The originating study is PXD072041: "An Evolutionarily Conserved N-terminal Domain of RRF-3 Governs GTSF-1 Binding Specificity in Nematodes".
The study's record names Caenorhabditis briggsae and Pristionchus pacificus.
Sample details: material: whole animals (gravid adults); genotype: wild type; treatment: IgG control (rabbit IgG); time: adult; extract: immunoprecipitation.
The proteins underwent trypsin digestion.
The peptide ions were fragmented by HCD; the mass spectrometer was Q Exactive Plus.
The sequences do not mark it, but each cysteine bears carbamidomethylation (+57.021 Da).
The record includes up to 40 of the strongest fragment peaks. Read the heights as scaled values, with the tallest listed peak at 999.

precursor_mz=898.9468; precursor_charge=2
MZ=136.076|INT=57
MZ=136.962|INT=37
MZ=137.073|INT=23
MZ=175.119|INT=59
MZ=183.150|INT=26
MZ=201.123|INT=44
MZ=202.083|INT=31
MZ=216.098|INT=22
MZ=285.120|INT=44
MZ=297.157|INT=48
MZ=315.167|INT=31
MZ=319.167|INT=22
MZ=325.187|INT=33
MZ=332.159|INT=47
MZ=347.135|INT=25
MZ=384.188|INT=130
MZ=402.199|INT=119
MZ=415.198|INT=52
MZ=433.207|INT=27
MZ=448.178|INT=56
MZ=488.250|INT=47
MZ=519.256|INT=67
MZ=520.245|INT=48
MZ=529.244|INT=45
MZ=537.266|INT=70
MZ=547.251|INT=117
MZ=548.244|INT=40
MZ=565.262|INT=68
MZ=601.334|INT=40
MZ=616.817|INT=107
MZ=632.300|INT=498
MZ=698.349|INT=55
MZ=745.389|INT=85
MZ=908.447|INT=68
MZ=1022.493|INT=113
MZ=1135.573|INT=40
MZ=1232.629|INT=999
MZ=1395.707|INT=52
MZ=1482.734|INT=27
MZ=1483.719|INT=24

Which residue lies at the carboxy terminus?
R, arginine.

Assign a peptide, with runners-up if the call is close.
VTNSYPINYIPSSADR - 0.99

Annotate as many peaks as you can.
m/z 1232.629: y11
m/z 632.300: y6
m/z 384.188: b4-H2O
m/z 402.199: b4
m/z 547.251: b5-H2O
m/z 1022.493: y9
m/z 616.817: y11^2
m/z 745.389: y7
m/z 537.266: a5
m/z 565.262: b5
m/z 908.447: y8
m/z 175.119: y1
m/z 136.076: Y immonium
m/z 698.349: y12^2
m/z 297.157: b3-H2O
m/z 488.250: int(YPIN)
m/z 201.123: b2
m/z 601.334: int(PINYI)
m/z 1135.573: y10
m/z 325.187: int(PIN)
m/z 315.167: b3
m/z 202.083: int(NS)
m/z 1482.734: y13
m/z 216.098: int(TN)